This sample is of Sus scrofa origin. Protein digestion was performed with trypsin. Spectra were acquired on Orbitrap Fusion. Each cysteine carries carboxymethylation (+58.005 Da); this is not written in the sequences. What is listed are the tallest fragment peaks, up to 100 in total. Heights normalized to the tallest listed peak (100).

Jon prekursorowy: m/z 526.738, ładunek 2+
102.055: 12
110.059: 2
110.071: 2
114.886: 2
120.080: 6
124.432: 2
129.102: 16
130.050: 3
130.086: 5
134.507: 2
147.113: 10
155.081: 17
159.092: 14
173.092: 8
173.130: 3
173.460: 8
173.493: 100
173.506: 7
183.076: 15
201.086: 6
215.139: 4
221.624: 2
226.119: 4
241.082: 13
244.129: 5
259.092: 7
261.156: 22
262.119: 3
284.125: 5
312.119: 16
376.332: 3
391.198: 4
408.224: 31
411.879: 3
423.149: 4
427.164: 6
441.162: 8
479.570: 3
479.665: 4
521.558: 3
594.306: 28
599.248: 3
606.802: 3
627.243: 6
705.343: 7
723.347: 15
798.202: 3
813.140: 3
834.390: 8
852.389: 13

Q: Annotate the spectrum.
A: a1 at 102.055 | imm F at 120.080 | y1-H2O at 129.102 | y1-NH3 at 130.086 | y1 at 147.113 | imm W at 159.092 | a2 at 173.092 | b2-H2O at 183.076 | b2 at 201.086 | int EE-H2O at 241.082 | y2-NH3 at 244.129 | int EE at 259.092 | y2 at 261.156 | int FN at 262.119 | b3-H2O at 312.119 | y3-NH3 at 391.198 | y3 at 408.224 | b4-H2O at 441.162 | y4 at 594.306 | b5-H2O at 627.243 | y5 at 723.347 | y6 at 852.389

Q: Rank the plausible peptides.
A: EAEEWFNK, firm

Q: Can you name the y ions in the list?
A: y1, y2, y3, y4, y5 and y6.

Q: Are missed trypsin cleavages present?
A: None.

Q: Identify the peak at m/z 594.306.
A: That's y4 at m/z 594.306, in other words the last 4 residues (WFNK), charge 1+.

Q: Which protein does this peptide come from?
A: Keratin 15 (KRT15, A0A8D1U7B0), residues 396 to 403; it is shared, with other genes numbering 5.